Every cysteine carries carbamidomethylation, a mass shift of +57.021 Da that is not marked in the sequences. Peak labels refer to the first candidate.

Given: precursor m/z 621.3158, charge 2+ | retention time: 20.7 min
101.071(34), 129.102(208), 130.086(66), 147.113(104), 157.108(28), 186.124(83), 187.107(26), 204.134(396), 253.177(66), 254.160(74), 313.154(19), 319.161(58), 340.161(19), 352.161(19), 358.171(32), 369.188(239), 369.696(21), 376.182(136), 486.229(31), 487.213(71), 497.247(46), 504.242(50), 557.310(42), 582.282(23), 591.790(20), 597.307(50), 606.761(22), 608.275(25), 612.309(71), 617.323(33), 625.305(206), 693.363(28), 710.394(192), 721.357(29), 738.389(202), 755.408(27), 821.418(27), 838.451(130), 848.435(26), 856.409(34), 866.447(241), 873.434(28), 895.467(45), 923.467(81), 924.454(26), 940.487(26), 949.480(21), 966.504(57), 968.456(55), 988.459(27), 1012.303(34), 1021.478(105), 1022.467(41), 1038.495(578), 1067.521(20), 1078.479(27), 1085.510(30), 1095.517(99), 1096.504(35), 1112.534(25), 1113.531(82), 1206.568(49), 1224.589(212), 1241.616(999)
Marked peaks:
- 101.071: Imm-Q
- 129.102: y1-H2O
- 130.086: y1-NH3
- 147.113: y1
- 186.124: y2-H2O
- 187.107: y2-NH3
- 204.134: y2
- 254.160: b2
- 313.154: b5^2
- 319.161: y3
- 352.161: b3-NH3
- 358.171: y4-H2O
- 369.188: b3
- 369.696: b6^2
- 376.182: y4
- 486.229: y5-H2O
- 487.213: y5-NH3
- 497.247: b4
- 504.242: y5
- 597.307: a5
- 608.275: b5-NH3
- 612.309: precursor-H2O^2
- 617.323: y6
- 625.305: b5
- 710.394: a6
- 721.357: b6-NH3
- 738.389: b6
- 838.451: a7
- 848.435: b7-H2O
- 856.409: y8-NH3
- 866.447: b7
- 873.434: y8
- 895.467: a8
- 923.467: b8
- 988.459: y9
- 1021.478: b9-NH3
- 1038.495: b9
- 1067.521: a10
- 1095.517: b10
- 1241.616: precursor
ID: RPDQQLQGDGK [almost certain]
Mods: none | Molecular formula: C50H84N18O19 | Theoretical neutral mass: 1240.6160 Da | Precursor mass error: +0.8 ppm | Intensity explained: 83% | Backbone bonds with an ion: 9 of 10 | From protein: SERPINE1 mRNA-binding protein 1 (Serbp1, Q9CY58) | Location: 112-122 | Taxon: Mus musculus | Neutral mass: 1240.617 Da

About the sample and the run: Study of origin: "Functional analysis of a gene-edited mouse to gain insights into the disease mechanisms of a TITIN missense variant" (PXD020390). Origin (species): Mus musculus. Heart proteins fractionated into myofilament and cytoplasmic fractions; digestion on S-Trap 96-well plates following the manufacturer's protocol; LC-MS/MS on a Q Exactive. Experimental condition: material: heart. The proteins were cleaved with trypsin. The instrument was Q Exactive.